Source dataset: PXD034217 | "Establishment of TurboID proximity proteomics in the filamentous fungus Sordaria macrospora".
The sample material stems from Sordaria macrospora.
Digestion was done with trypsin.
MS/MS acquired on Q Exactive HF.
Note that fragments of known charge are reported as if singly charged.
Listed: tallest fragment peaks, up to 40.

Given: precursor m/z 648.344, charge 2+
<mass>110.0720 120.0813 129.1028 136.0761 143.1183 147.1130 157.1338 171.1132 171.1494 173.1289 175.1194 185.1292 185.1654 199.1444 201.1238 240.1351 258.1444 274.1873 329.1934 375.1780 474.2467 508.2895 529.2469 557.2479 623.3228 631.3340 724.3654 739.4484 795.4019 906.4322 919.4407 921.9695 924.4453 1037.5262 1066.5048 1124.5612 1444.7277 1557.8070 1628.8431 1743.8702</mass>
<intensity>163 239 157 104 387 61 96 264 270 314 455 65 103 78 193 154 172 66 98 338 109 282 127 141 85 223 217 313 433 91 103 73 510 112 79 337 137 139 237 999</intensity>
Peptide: Q[Ammonia-loss]GPGPHPLSIPGR - 20%; alternatively KEYNKLQSER via the M+1 peak - 10%; alternatively something else - 70%
Another sequence also explains some of the peaks.
Peak annotations for the leading candidate: 175.1194 y1 | 739.4484 y7 | 110.0720 H immonium | 557.2479 b6 | 329.1934 y3